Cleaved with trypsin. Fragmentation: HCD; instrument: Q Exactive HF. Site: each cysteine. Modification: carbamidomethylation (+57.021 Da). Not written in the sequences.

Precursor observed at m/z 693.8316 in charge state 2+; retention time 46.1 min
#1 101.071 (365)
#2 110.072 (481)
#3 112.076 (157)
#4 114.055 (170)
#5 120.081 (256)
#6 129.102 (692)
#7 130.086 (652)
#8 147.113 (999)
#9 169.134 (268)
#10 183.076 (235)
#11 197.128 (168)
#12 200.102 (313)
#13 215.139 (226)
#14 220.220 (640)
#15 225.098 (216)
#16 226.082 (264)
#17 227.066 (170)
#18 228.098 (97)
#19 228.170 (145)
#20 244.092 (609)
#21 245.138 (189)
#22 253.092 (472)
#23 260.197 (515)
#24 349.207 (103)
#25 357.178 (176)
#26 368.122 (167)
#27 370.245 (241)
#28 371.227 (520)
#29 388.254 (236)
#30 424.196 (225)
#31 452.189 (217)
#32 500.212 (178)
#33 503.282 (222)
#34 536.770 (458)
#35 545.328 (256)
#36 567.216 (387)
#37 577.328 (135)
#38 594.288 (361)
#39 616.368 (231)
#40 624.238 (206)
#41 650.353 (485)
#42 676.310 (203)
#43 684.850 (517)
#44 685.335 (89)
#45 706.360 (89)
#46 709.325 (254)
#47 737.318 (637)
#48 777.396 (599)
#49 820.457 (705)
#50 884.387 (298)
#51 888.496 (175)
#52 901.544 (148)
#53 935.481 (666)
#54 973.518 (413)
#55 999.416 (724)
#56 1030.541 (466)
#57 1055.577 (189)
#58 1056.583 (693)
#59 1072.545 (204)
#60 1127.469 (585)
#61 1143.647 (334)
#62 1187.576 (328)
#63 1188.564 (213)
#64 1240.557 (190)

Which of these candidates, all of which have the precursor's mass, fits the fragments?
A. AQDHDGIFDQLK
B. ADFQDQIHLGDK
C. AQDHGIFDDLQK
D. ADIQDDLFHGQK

The peptide is AQDHDGIFDQLK (A).

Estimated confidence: high, 90%
Interpreted peaks:
147.113,y1
999.416,b9
820.457,y7
129.102,y1-H2O
935.481,y8
130.086,y1-NH3
737.318,b7
1127.469,b10
371.227,y3-NH3
260.197,y2
650.353,y5
110.072,immonium H
253.092,internal DH
536.770,y9^2
567.216,b5
101.071,immonium Q
594.288,y10^2
1187.576,y10
200.102,b2
884.387,b8
120.081,immonium F
709.325,a7
370.245,y3-H2O
388.254,y3
183.076,b2-NH3
424.196,a4
503.282,y4
452.189,b4
225.098,internal DH-CO
624.238,b6
1072.545,y9
1240.557,b11
500.212,b9^2
368.122,internal DHD
Looks chimeric with: QDLGPVAEVETTK (2+), giving b2 244.092, y3 349.207, b3 357.178, y6 706.360, y7 777.396, y9 973.518, y10 1030.541